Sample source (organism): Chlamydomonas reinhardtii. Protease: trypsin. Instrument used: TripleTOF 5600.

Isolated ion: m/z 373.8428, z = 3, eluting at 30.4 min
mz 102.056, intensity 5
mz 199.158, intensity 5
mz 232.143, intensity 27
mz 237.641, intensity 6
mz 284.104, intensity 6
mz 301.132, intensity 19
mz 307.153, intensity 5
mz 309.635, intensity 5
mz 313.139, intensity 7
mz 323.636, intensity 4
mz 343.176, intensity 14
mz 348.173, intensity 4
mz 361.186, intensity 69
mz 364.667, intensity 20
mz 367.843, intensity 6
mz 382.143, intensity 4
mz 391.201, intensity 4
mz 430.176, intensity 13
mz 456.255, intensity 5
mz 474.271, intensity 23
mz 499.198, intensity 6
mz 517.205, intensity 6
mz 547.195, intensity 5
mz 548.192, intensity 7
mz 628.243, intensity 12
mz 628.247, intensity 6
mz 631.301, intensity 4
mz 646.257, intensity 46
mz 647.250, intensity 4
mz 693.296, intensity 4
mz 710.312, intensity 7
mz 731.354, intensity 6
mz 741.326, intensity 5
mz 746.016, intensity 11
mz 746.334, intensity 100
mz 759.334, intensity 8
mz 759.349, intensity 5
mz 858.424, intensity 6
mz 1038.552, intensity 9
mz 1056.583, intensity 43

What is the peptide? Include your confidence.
{"YHESELEGR": "almost certain"}

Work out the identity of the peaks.
y2 232.14, y3 361.19, y4 474.27, y4^2 237.64, b2 301.13, b3 430.18, b4 517.21, b5 646.26, b6 759.33, y3-H2O 343.18, y4-H2O 456.26, b4-H2O 499.20, b5-H2O 628.24, b6-H2O 741.33, precursor-H2O^3 367.84, immonium E 102.06